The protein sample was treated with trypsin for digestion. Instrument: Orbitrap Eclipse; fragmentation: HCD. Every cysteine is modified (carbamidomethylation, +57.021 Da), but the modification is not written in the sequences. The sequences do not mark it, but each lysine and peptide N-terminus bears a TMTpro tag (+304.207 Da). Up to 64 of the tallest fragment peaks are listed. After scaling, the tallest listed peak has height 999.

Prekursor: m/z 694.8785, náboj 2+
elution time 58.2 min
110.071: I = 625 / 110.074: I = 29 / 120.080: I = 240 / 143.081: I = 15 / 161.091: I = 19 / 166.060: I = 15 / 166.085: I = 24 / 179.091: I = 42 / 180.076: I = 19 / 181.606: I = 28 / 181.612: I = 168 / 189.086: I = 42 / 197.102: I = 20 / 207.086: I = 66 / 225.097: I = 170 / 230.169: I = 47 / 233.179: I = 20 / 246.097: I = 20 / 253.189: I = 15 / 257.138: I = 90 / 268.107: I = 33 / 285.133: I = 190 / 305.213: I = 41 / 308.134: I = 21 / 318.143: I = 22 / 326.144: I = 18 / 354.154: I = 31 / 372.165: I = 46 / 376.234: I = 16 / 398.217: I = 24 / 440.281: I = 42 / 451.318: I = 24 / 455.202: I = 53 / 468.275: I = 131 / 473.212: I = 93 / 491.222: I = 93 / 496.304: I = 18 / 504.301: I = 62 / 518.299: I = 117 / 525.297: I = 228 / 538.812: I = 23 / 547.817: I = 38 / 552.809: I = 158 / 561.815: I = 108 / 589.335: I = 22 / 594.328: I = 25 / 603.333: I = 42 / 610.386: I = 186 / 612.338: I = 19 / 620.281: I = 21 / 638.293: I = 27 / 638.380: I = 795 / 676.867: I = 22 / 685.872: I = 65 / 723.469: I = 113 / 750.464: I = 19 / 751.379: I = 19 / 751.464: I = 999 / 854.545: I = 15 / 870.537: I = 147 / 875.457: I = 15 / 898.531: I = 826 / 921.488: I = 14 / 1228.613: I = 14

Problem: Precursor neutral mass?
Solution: 1387.742 Da, calculated as (m/z − 1.00728) × 2.

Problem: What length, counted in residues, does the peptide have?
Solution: Residue count: 9.

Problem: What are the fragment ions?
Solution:
110.071 → imm. H
120.080 → imm. F
161.091 → internal ST-CO
166.085 → y1
189.086 → internal ST
197.102 → internal HS-CO
207.086 → internal HS-H2O
225.097 → internal HS
257.138 → internal FH-CO
285.133 → internal FH
305.213 → tag ion
308.134 → internal HST-H2O
326.144 → internal HST
354.154 → internal FHS-H2O
372.165 → internal FHS
398.217 → internal IFH
440.281 → a1
468.275 → b1
473.212 → y4-H2O
491.222 → y4
518.299 → b6²⁺
525.297 → b2
552.809 → b7-H2O²⁺
561.815 → b7²⁺
603.333 → b8-H2O²⁺
610.386 → a3
612.338 → b8²⁺
620.281 → y5-H2O
638.293 → y5
638.380 → b3
685.872 → parent-H2O²⁺
723.469 → a4
751.379 → y6
751.464 → b4
870.537 → a5
898.531 → b5

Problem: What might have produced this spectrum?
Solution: YGLIFHSTF (99%)

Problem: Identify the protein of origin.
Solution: Nucleolar protein 56 (NOP56, O00567), residues 348 to 356.

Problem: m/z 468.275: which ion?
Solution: The ion b1 accounts for m/z 468.275: the first residue (Y), charge 1+.

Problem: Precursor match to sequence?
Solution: Since the calculated m/z is 694.8803, the error works out to -2.6 ppm.

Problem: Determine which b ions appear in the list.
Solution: b1, b2, b3, b4, b5, b6, b7 and b8.